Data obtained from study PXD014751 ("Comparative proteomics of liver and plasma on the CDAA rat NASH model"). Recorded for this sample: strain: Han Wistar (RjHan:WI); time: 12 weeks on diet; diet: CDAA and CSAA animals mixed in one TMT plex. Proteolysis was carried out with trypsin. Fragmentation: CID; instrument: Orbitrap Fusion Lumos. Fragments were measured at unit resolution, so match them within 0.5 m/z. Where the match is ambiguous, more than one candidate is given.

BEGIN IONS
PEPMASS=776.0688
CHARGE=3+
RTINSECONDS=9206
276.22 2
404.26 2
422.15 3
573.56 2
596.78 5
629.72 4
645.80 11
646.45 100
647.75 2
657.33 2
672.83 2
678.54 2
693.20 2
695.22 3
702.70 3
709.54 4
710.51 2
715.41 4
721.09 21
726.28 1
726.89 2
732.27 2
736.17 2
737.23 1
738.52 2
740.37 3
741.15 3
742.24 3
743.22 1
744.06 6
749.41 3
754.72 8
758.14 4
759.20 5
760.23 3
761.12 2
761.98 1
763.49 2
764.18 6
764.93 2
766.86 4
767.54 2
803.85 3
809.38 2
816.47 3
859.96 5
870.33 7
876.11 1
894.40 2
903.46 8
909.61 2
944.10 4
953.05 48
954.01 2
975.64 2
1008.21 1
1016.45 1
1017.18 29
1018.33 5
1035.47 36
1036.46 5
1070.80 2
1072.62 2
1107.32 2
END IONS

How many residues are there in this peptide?
It has 16 residues.

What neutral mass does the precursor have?
A neutral mass of 2325.185 Da follows from (m/z − 1.00728) × 3.

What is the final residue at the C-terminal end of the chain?
The residue is phenylalanine (F).

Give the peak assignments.
422.15,y3
695.22,y6
1035.47,y9
596.78,b6 2+
646.45,b7 2+
816.47,b10 2+
859.96,b11 2+
903.46,b12 2+
953.05,b13 2+
1017.18,b14 2+
1036.46,y9 iso1

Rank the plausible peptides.
(+229.16)-EK(+229.16)EEFAVPENSSVQQF (firm, 99%)

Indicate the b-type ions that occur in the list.
b6, b7, b10, b11, b12, b13 and b14.